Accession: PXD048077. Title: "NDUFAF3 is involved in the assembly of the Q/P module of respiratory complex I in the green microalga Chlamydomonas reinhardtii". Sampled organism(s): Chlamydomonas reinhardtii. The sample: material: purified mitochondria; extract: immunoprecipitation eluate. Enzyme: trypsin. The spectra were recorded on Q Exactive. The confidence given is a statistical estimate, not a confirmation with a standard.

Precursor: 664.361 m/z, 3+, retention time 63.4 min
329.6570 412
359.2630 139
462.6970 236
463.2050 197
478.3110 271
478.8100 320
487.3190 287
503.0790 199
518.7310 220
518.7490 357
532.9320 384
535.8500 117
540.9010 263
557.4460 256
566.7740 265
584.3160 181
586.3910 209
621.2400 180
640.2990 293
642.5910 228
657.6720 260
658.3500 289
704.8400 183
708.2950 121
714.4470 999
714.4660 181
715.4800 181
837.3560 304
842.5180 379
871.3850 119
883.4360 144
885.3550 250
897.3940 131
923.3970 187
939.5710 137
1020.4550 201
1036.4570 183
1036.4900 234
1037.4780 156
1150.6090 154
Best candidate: DRFDSTNSLLQQVQVLK
Confidence: 0.90
Mods: none
Monoisotopic mass: 1990.0484 Da
Bond coverage: 7 of 16
Source protein: Calcium uniporter protein C-terminal domain-containing protein (CHLRE_17g729200v5, A0A2K3CQU7)
Position in protein: 20-36
Taxon: Chlamydomonas reinhardtii
Residues whose order the peaks leave open: D1-S8, V15-K17
Peak assignments:
359.2630  y3
487.3190  y4
518.7310  b9^2+
566.7740  b10-NH3^2+
586.3910  y5
658.3500  parent-H2O^3+
714.4470  y6
842.5180  y7
923.3970  b8
1036.4570  b9